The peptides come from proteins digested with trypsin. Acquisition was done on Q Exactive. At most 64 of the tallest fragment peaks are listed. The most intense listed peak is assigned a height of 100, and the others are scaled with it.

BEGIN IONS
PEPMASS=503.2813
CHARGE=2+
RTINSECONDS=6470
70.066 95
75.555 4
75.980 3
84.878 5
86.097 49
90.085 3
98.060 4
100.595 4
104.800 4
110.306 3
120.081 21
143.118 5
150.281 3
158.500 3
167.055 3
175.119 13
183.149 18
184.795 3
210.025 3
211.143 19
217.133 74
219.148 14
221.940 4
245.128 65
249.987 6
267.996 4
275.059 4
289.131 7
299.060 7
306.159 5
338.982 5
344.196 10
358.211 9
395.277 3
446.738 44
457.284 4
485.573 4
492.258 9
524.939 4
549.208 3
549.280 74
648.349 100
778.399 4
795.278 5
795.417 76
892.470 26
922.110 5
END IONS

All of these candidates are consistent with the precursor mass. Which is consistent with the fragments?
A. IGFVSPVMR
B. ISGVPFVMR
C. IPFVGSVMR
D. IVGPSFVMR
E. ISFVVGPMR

C
For the b and y ions, the match counts are 4 for A, 4 for B, 11 for C, 4 for D and 4 for E.

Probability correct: 0.99
Marked peaks: 648.349: y6+ | 70.066: imm(P) | 795.417: y7+ | 217.133: internal PF-CO | 549.280: y5+ | 245.128: internal PF | 86.097: imm(L/I) | 446.738: y8++ | 892.470: y8+ | 120.081: imm(F) | 211.143: b2+ | 183.149: a2+ | 175.119: y1+ | 344.196: internal PFV | 358.211: b3+ | 492.258: y4+ | 289.131: y2-NH3+ | 306.159: y2+ | 457.284: b4+